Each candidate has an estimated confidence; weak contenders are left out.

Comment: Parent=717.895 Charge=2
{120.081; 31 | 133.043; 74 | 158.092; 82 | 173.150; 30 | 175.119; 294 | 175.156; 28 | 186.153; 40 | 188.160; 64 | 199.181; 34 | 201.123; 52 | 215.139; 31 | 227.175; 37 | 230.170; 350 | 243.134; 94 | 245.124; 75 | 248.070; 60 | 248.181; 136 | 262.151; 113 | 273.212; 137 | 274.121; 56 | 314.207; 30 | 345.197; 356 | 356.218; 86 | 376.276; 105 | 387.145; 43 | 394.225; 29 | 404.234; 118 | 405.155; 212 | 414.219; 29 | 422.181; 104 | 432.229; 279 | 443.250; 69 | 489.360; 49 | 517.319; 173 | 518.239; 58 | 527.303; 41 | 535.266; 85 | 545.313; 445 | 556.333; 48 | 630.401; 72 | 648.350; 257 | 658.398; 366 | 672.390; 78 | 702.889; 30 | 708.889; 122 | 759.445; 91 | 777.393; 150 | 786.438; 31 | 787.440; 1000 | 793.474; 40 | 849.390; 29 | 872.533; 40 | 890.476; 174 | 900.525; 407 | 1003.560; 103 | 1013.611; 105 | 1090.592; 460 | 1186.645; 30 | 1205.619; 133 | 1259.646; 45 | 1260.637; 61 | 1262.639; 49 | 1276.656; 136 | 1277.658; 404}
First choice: [TMT6plex]-DSLIEIIC[Carbamidomethyl]SR
ID confidence: very high
Other candidates: none
Elemental formula: C58[13C]4H108N15[15N]O20S; Matched intensity: 79%; Measured neutral mass: 1433.775 Da; Cleavage: one end was not made by the enzyme; Residues whose order the peaks leave open: none
Explained peaks: 175.119 = y1; 262.151 = y2; 422.181 = y3; 535.266 = y4; 648.350 = y5; 777.393 = y6; 890.476 = y7; 1003.560 = y8; 1090.592 = y9; 345.197 = b1; 432.229 = b2; 545.313 = b3; 658.398 = b4; 787.440 = b5; 900.525 = b6; 1013.611 = b7; 158.092 = y1-NH3; 245.124 = y2-NH3; 405.155 = y3-NH3; 518.239 = y4-NH3; 414.219 = b2-H2O; 527.303 = b3-H2O; 404.234 = a2; 517.319 = a3; 630.401 = a4; 759.445 = a5; 872.533 = a6; 708.889 = precursor-H2O^2; 199.181 = internal LI-CO; 201.123 = internal SL; 215.139 = internal IE-CO; 227.175 = internal LI; 243.134 = internal IE; 248.070 = internal C[Carbamidomethyl]S; 274.121 = internal IC[Carbamidomethyl]; 314.207 = internal SLI; 356.218 = internal LIE; 443.250 = internal SLIE; 133.043 = Imm-C(cam); 230.170 = intact tag

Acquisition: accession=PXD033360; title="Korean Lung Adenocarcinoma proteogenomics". Origin (species): Homo sapiens. Digestion was done with trypsin. How were the spectra acquired? On Q Exactive, using HCD.